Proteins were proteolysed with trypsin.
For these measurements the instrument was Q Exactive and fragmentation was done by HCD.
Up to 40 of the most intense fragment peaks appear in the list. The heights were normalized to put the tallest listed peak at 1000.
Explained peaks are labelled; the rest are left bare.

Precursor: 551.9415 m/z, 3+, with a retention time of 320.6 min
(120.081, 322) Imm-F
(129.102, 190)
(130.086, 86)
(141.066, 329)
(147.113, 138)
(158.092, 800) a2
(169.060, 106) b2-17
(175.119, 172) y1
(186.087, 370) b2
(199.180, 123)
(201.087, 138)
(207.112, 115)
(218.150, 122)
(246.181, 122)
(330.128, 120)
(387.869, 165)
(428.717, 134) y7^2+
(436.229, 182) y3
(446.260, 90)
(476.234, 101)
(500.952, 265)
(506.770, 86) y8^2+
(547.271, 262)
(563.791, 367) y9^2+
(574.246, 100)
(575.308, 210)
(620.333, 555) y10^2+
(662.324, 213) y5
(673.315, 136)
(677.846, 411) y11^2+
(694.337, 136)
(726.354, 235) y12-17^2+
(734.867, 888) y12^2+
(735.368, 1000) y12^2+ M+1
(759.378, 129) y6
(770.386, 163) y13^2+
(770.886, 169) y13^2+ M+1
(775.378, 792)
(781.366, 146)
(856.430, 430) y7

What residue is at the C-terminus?
That is arginine (R).

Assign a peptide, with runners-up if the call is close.
NANDINRPPPEFNR, probability 0.99

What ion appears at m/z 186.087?
At m/z 186.087: b2, corresponding to the first 2 residues (NA), charge 1+.

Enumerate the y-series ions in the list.
y1, y3, y5, y6, y7, y8, y9, y10, y11, y12 and y13.

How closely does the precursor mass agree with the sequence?
The calculated m/z is 551.9412, so the error is +0.5 ppm.